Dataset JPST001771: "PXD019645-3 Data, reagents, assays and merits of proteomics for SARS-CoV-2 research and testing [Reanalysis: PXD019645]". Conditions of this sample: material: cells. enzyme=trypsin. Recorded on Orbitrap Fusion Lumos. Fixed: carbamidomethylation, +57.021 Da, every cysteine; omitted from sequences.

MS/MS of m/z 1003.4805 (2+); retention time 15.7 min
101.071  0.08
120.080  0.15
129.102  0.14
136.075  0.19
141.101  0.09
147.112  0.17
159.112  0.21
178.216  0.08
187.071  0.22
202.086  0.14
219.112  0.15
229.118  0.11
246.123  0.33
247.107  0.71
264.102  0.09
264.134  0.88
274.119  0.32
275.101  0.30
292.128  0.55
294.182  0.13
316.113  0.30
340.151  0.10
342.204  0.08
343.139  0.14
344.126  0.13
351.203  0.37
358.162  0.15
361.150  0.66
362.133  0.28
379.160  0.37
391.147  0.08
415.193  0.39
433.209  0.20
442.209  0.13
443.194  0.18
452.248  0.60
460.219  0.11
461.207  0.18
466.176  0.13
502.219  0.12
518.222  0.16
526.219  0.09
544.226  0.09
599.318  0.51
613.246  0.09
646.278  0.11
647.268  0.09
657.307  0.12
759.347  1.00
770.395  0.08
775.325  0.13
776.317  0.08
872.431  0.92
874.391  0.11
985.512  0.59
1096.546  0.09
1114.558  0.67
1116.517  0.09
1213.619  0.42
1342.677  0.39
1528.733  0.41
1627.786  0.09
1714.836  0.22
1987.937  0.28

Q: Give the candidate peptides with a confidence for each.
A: QYSVGEEVEILCFTGFK 99%

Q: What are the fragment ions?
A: 101.071 [a1] | 120.080 [F immonium] | 129.102 [y1-H2O] | 136.075 [Y immonium] | 147.112 [y1] | 187.071 [int GE] | 229.118 [int EV] | 264.134 [a2] | 274.119 [b2-H2O] | 275.101 [b2-NH3] | 292.128 [b2] | 294.182 [y2] | 316.113 [int GEE] | 340.151 [int EEV-H2O] | 342.204 [int VEI] | 351.203 [y3] | 358.162 [int EEV] | 361.150 [b3-H2O] | 362.133 [b3-NH3] | 379.160 [b3] | 452.248 [y4] | 460.219 [b4-H2O] | 461.207 [b4-NH3] | 466.176 [int CFTG] | 518.222 [b5-NH3] | 599.318 [y5] | 646.278 [b6-H2O] | 647.268 [b6-NH3] | 759.347 [y6] | 775.325 [b7-H2O] | 776.317 [b7-NH3] | 872.431 [y7] | 874.391 [b8-H2O] | 985.512 [y8] | 1096.546 [y9-H2O] | 1114.558 [y9] | 1116.517 [b10-H2O] | 1213.619 [y10] | 1342.677 [y11] | 1528.733 [y13] | 1627.786 [y14] | 1714.836 [y15]

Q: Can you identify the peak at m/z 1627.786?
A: The peak at m/z 1627.786 belongs to y14, i.e. the last 14 residues (VGEEVEILCFTGFK), charge 1+.

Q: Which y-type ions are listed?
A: y1, y2, y3, y4, y5, y6, y7, y8, y9, y10, y11, y13, y14 and y15.